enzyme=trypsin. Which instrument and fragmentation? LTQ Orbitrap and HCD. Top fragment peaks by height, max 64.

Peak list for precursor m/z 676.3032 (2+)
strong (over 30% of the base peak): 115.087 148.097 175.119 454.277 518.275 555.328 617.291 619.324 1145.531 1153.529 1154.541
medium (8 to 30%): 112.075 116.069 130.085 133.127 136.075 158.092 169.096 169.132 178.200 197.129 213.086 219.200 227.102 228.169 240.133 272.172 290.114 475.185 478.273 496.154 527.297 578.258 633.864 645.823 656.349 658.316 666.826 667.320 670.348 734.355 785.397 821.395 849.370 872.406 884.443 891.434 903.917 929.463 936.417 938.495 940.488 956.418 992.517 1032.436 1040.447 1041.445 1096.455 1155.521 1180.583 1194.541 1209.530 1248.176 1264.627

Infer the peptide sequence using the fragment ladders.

The precursor at m/z 676.3032, charge 2+, has a neutral mass of 1350.592 Da.

Reading the y ions from the C-terminus, with water plus a proton (19.018) as the start:
y1 175.119: +156.101 = R
y? 518.275: +343.156 = an open gap
y? 619.324: +101.049 = T
y? 734.355: +115.031 = D
y? 849.370: +115.015 = D
y? 936.417: +87.047 = S
y? 1096.455: +160.038 = C(+57.02)
y? 1209.530: +113.075 = L/I
Delta mass, final y ion to intact peptide (MH+): 142.07 = a gap consistent with A + A

The steps fix [gap 142.07]LC[Carbamidomethyl]SDDT[gap 343.156]R, where a mass stands for residues that they leave open. L = Leu or Ile.

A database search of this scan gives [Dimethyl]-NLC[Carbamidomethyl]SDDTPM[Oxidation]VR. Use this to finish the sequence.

142.07 = [Dimethyl]-N (calculated 142.074)
343.156 = PM[Oxidation]V (calculated 343.157)
Its calculated mass is 1350.591 Da, and the precursor gives 1350.592.

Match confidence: 0.90
Fragment assignments:
ion	m/z
a1	115.087
y1-NH3	158.092
y1	175.119
a2	228.169
y4-CH4SO	454.277
y4	518.275
y5-CH4SO	555.328
y5	619.324
y6	734.355
y7	849.370
y8	936.417
y9	1096.455
y10-CH4SO	1145.531
y10	1209.530